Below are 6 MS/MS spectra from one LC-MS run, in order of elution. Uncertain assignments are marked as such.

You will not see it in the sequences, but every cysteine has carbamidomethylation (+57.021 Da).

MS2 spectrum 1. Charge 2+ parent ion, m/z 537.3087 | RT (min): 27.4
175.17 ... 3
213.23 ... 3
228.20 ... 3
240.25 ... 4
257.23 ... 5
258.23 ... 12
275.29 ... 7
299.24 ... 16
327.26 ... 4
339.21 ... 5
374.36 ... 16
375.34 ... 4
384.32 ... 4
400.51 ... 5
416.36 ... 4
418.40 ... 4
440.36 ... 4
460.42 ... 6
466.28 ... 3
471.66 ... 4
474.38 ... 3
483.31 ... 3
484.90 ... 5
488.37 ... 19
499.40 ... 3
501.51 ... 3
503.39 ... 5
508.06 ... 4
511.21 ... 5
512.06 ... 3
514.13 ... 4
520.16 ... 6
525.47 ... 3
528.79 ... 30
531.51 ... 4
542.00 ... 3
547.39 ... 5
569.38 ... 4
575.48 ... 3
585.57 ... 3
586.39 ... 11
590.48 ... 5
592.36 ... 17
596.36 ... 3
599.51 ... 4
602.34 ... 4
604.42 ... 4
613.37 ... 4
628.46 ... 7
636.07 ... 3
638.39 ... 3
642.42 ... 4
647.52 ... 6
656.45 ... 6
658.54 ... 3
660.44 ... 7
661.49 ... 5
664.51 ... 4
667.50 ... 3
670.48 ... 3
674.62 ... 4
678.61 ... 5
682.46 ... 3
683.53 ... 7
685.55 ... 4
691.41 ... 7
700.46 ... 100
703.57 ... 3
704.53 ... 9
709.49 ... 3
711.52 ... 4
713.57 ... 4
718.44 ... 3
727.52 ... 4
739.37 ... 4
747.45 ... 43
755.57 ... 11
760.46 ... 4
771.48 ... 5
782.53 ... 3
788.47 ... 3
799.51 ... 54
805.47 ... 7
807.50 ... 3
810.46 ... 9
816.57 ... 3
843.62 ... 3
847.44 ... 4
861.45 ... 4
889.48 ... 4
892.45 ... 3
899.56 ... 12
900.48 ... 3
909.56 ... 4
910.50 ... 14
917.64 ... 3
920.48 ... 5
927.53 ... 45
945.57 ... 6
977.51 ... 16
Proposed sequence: RAFLPDVQK
Match confidence: high, 98%
PTMs: none; Calculated mass: 1072.6029 Da; Explained intensity: 40%; Precursor neutral mass: 1072.603 Da
Ions assigned: {"y2 +QK": 275.29, "y3 +V": 374.36, "y5 +PD": 586.39, "y8 +AFL": 917.64, "b2 +RA": 228.20, "b4 +FL": 488.37, "b6 +PD": 700.46, "b7 +V": 799.51, "b8 +Q": 927.53, "y2-H2O": 257.23, "y2-NH3": 258.23, "y5-NH3": 569.38, "b7-NH3": 782.53, "b8-H2O": 909.56, "b8-NH3": 910.50, "y8-H2O or a8": 899.56}

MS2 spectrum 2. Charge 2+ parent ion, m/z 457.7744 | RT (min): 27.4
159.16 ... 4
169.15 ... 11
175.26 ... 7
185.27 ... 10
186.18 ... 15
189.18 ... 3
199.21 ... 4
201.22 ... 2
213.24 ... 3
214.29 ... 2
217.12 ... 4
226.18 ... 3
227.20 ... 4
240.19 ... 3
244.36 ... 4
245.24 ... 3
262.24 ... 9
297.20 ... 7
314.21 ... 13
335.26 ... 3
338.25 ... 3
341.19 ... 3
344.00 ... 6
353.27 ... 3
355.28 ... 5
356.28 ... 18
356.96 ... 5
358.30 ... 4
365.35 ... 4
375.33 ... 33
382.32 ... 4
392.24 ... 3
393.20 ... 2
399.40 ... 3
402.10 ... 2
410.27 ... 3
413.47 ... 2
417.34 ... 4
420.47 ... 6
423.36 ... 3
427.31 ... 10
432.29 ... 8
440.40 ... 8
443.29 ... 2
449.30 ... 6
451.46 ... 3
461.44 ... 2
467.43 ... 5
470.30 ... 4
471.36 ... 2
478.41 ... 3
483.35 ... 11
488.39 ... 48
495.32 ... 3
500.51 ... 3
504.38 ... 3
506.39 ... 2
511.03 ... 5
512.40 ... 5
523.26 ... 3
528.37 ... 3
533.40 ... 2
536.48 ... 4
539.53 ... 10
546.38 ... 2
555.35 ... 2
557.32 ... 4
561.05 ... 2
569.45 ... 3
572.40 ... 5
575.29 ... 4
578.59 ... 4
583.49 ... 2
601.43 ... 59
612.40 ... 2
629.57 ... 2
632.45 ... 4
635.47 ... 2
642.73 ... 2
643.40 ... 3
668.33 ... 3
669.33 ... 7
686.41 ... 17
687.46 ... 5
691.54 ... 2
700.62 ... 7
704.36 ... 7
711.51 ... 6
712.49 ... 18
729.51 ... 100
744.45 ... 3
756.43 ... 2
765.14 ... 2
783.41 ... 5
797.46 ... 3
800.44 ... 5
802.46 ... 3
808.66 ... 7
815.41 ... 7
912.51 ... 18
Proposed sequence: GQQLILSR
Match confidence: fairly high, 95%
PTMs: none; Calculated mass: 913.5345 Da; Explained intensity: 51%; Precursor neutral mass: 913.534 Da
Ions assigned: {"y1 +R": 175.26, "y2 +S": 262.24, "y3 +L": 375.33, "y4 +I": 488.39, "y5 +L": 601.43, "y6 +Q": 729.51, "b2 +GQ": 186.18, "b3 +Q": 314.21, "b4 +L": 427.31, "y3-NH3": 358.30, "y5-H2O": 583.49, "y6-H2O": 711.51, "y6-H2O++": 356.28, "b2-NH3": 169.15, "b3-NH3": 297.20, "b4-NH3": 410.27, "b6-H2O": 635.47, "y6-NH3 or a7": 712.49}

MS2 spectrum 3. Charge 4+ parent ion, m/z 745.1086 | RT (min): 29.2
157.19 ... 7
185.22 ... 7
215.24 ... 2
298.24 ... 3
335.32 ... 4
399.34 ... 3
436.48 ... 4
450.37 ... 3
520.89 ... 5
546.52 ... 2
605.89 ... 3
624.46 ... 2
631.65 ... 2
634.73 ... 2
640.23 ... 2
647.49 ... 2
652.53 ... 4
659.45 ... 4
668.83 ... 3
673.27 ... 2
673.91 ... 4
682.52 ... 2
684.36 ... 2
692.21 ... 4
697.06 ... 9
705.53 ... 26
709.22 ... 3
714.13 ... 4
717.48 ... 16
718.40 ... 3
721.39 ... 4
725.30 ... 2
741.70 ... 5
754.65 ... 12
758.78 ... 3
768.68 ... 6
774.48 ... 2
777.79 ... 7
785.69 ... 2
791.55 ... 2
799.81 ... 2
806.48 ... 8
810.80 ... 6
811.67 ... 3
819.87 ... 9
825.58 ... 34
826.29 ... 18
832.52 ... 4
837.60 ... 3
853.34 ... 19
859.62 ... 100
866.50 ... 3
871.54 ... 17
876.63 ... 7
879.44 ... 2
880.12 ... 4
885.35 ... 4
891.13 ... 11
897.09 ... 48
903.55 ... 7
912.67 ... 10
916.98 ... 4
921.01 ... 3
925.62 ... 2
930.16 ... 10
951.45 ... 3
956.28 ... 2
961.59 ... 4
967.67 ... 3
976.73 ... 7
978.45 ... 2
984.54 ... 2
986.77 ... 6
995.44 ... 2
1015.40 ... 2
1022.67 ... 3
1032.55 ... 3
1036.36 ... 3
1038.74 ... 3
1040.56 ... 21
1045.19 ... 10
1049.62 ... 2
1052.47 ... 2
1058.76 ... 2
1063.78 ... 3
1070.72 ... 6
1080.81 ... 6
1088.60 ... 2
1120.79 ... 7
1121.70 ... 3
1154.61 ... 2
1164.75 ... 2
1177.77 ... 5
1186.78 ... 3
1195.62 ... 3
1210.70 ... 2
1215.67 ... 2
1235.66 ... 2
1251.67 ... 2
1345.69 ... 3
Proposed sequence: no reliable match
Precursor neutral mass: 2976.405 Da

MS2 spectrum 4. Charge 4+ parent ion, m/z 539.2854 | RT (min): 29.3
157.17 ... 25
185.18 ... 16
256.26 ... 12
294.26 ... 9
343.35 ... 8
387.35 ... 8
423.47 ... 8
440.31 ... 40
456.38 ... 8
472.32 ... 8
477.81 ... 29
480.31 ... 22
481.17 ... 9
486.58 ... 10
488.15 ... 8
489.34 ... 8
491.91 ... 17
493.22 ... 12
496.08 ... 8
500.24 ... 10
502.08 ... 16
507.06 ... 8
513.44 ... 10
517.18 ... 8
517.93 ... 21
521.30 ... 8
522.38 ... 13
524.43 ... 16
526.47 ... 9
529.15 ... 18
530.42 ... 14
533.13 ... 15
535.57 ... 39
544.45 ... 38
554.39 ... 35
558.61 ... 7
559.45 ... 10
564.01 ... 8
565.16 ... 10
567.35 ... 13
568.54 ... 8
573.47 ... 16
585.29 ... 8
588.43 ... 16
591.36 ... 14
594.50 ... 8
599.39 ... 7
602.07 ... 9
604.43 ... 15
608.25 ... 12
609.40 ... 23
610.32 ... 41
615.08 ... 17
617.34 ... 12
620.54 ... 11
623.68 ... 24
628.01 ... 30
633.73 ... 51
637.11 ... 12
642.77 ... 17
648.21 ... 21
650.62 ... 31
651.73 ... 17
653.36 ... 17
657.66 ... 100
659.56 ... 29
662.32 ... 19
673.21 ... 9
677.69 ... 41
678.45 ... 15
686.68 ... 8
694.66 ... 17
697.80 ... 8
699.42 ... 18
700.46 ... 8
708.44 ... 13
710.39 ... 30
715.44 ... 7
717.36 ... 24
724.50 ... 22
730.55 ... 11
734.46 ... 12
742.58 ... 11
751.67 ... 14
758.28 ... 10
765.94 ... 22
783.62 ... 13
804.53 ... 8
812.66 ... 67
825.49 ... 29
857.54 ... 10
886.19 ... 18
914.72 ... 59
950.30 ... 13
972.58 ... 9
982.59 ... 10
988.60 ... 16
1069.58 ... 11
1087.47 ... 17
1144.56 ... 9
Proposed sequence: ALAAGFGGDRLHYTAVNPPAR
Match confidence: high, 99%
PTMs: none; Calculated mass: 2153.1130 Da; Explained intensity: 34%; Precursor neutral mass: 2153.112 Da
Ions assigned: {"y3 +PAR": 343.35, "y4 +P": 440.31, "y5 +N": 554.39, "y6 +V": 653.36, "y7 +A": 724.50, "y8 +T": 825.49, "y9 +Y": 988.60, "y15++": 812.66, "y16++ +F": 886.19, "y17++ +G": 914.72, "y17+++": 610.32, "y18++ +A": 950.30, "y18+++": 633.73, "y19+++ +A": 657.66, "b2 +AL": 185.18, "b3 +A": 256.26, "b7": 588.43, "b15++": 751.67, "a2 or y1-H2O": 157.17}

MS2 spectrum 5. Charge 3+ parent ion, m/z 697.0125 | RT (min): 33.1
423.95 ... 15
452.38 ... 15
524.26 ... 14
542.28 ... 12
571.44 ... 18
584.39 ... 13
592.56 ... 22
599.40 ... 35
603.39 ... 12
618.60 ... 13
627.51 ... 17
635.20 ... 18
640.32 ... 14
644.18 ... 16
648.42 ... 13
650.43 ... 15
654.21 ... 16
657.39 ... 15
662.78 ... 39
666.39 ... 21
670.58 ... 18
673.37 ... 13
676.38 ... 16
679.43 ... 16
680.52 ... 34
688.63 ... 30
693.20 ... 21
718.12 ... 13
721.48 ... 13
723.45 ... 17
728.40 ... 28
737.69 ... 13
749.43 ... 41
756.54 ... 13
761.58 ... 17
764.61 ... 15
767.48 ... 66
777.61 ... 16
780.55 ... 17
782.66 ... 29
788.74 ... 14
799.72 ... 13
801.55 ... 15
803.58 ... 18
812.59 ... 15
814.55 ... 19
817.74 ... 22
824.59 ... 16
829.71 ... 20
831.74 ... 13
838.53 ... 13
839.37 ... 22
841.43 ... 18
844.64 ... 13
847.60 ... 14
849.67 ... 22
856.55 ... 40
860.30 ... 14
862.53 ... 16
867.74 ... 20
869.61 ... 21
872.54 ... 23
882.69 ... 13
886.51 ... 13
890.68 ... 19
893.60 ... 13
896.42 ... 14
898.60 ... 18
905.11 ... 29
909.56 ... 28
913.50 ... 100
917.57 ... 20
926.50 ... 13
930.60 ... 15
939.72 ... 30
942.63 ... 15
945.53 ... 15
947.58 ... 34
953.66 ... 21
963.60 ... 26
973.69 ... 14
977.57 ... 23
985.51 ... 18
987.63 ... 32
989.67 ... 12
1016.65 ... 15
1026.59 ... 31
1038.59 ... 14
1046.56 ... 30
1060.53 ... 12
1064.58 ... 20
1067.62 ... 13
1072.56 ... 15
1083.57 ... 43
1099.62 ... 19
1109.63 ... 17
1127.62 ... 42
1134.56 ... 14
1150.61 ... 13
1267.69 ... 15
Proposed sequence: unassigned
Precursor neutral mass: 2088.016 Da

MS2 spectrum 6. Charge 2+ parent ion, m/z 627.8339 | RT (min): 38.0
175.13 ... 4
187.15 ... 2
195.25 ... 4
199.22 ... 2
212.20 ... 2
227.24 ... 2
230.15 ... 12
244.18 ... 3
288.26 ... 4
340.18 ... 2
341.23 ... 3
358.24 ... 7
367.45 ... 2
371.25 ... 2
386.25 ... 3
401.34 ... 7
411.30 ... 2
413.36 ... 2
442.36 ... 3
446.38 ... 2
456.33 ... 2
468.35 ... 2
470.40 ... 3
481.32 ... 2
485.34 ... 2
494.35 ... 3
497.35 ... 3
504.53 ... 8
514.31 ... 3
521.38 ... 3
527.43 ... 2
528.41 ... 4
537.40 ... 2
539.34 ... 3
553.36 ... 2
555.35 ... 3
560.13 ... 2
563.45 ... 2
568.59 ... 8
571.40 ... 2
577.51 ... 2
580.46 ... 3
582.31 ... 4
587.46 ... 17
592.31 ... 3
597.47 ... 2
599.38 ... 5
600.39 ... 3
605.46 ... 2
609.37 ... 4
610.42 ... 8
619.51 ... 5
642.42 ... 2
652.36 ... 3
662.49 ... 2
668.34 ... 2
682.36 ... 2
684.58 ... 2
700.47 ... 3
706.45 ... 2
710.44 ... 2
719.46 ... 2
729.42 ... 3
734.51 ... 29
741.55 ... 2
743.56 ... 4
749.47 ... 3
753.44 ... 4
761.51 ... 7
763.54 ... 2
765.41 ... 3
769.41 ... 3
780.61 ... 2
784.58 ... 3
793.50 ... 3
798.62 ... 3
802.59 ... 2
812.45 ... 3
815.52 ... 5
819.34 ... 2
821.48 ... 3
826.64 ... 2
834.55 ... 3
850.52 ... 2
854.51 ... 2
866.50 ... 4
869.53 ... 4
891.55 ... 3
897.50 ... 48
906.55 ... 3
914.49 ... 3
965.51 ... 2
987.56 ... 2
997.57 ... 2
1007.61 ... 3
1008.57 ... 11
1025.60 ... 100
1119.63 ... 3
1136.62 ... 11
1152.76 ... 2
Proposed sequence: TQQYFWLIR
Match confidence: high, 99%
PTMs: none; Calculated mass: 1253.6557 Da; Explained intensity: 51%; Precursor neutral mass: 1253.653 Da
Ions assigned: {"y1 +R": 175.13, "y2 +I": 288.26, "y3 +L": 401.34, "y4 +W": 587.46, "y5 +F": 734.51, "y6 +Y": 897.50, "y7 +Q": 1025.60, "b2 +TQ": 230.15, "b3 +Q": 358.24, "b4 +Y": 521.38, "b5 +F": 668.34, "b6 +W": 854.51, "y7-NH3": 1008.57, "y8-NH3": 1136.62, "b2-H2O": 212.20, "b3-H2O": 340.18, "b3-NH3": 341.23}

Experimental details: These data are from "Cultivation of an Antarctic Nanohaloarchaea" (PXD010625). Sample conditions: run type: fraction series; organism: Candidatus Nanohaloarchaeum antarcticus with Halorubrum lacusprofundi (enrichment co-culture); material: cells (whole cell protein extract); extract: SDS-PAGE gel slice, in-gel trypsin digest; fraction: gel slice 52-95 kDa. The sample was digested using trypsin. Spectra were acquired on Orbitrap Fusion Lumos. Low-resolution MS/MS; allow 0.5 m/z on fragment masses.